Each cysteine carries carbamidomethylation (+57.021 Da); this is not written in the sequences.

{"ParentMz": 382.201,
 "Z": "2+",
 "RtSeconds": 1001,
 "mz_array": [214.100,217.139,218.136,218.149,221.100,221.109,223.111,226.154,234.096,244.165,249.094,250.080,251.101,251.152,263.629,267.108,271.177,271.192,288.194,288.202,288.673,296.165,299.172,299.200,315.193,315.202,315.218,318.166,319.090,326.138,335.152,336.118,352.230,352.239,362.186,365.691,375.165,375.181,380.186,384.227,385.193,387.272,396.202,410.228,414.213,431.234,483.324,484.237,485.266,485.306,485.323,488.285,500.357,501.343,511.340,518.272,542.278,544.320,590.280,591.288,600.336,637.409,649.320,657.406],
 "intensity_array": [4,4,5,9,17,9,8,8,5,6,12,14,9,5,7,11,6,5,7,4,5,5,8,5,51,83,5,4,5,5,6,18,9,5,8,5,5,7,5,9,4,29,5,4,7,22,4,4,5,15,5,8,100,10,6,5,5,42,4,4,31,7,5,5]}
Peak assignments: 218.15 is y2, 251.10 is a2, 315.20 is y3, 336.12 is b3, 485.31 is y5, 600.34 is y6
ID: YDGLPAK [confident]
PTMs: none
Theoretical neutral mass: 762.3912 Da
Intensity explained: 22%
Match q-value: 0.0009
Source protein: ATP phosphoribosyltransferase regulatory subunit (CCNA_03627, A0A0H3CDV1)
Protein's organism: Caulobacter vibrioides

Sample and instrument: The sample material stems from Caulobacter vibrioides NA1000. The sample: strain: NA1000; medium: PYE. The digest was prepared with trypsin. Spectrometer: timsTOF Pro.